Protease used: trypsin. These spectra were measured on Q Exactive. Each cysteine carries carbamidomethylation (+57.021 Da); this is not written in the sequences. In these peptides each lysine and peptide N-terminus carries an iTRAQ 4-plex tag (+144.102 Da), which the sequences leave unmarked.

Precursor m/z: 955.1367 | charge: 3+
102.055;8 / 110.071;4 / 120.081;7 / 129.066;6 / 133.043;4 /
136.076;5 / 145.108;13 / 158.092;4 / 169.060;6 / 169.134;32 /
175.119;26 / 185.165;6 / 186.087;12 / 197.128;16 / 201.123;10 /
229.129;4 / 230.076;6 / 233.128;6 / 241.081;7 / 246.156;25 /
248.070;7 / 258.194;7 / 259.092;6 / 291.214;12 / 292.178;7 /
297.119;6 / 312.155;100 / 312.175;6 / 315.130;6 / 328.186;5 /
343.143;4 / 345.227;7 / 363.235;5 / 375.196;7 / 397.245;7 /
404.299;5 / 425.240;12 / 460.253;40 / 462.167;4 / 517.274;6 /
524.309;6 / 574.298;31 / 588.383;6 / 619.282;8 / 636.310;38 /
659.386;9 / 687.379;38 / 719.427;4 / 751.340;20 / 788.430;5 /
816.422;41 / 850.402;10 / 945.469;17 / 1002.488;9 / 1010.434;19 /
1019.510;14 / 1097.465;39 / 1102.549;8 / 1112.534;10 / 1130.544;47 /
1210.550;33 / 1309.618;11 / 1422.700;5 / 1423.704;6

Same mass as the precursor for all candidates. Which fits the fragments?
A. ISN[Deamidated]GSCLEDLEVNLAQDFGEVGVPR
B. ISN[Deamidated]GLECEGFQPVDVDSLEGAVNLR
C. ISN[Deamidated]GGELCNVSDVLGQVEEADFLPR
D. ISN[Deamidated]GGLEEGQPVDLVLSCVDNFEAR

ISN[Deamidated]GGLEEGQPVDLVLSCVDNFEAR, candidate D.

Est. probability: 0.99
Marked peaks: E immonium = 102.055, F immonium = 120.081, C(cam) immonium = 133.043, whole tag = 145.108, y1-NH3 = 158.092, internal PV-CO = 169.134, y1 = 175.119, internal GQ = 186.087, internal PV = 197.128, internal LS = 201.123, y2-NH3 = 229.129, internal DN = 230.076, internal EE-H2O = 241.081, y2 = 246.156, internal SC = 248.070, b1 = 258.194, internal EE = 259.092, internal EGQ-H2O = 297.119, internal PVD = 312.155, internal EGQ = 315.130, internal VDL = 328.186, b2 = 345.227, y3 = 375.196, internal PVDL = 425.240, b3 = 460.253, internal SCVD = 462.167, b4 = 517.274, internal PVDLV = 524.309, b5 = 574.298, y5-NH3 = 619.282, y5 = 636.310, a6 = 659.386, b6 = 687.379, y6 = 751.340, a7 = 788.430, b7 = 816.422, y7 = 850.402, b8 = 945.469, b9 = 1002.488, y8 = 1010.434, y9 = 1097.465, a10 = 1102.549, b10-H2O = 1112.534, b10 = 1130.544, y10 = 1210.550, y11 = 1309.618, y12 = 1422.700, y12 M+1 = 1423.704